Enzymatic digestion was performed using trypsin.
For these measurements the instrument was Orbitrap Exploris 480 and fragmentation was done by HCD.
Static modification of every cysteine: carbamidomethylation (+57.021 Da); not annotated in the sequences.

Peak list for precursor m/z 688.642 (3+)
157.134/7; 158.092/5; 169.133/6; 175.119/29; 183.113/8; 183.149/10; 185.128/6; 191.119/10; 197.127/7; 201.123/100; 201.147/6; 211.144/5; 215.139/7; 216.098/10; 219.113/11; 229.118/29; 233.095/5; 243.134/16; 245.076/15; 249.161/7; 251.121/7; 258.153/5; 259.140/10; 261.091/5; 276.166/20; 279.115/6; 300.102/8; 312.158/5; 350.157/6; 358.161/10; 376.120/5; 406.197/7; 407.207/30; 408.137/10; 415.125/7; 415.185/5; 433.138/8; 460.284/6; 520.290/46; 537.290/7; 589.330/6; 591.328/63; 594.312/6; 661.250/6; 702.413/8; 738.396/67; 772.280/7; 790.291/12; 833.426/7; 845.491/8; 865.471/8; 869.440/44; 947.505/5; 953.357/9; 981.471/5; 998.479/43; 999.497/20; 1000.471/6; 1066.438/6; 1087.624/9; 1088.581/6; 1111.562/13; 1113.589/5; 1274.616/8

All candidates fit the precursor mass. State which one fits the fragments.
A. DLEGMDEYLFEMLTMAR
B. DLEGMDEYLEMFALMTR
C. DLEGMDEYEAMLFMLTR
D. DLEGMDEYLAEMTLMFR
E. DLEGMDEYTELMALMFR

DLEGMDEYLEMFALMTR, listed as B.

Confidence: confident, 99%
Labelled peaks:
157.134: internal AL-28
158.092: y(1)-17
175.119: y(1)
185.128: internal AL
191.119: internal FA-28
201.123: a(2)
215.139: internal LE-28
219.113: internal FA
229.118: b(2)
233.095: internal MT
243.134: internal LE
245.076: internal DE
251.121: internal MF-28
258.153: y(2)-18
259.140: y(2)-17
261.091: internal EM
276.166: y(2)
279.115: internal MF
358.161: b(3)
376.120: internal MDE
406.197: internal EYL
407.207: y(3)
408.137: internal DEY
415.185: b(4)
433.138: internal EGMD
520.290: y(4)
591.328: y(5)
661.250: b(6)
738.396: y(6)
772.280: b(7)-18
790.291: b(7)
869.440: y(7)
953.357: b(8)
998.479: y(8)
1066.438: b(9)
1111.562: y(9)
1274.616: y(10)